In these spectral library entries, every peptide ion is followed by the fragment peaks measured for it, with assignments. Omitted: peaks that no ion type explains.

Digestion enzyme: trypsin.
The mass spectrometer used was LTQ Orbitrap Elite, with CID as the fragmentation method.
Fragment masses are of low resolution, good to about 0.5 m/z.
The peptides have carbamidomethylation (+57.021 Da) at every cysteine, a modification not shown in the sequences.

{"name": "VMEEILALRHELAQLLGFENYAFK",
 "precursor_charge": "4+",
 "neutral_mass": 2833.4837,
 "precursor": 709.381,
 "x": [294.14, 459.90, 583.29, 621.10, 640.00, 642.32, 643.37, 771.30, 772.36, 817.65, 824.34, 848.16, 874.24, 918.41, 919.51, 930.76, 959.27, 975.48, 976.45],
 "abundance": [2, 7, 15, 13, 14, 9, 3, 18, 6, 31, 9, 12, 100, 10, 5, 34, 39, 38, 18],
 "assignment": ["y2", "y7^2", "b15^3", "b16^3", "b17^3 or y16-H2O^3", "y5", "y5 M+1", "y6", "y6 M+1", "b14^2", "b21^3", "b22^3", "b15^2", "y7", "y7 M+1", "b16^2", "b17^2", "y8", "y8 M+1"]}
Estimated confidence: fairly high, 90%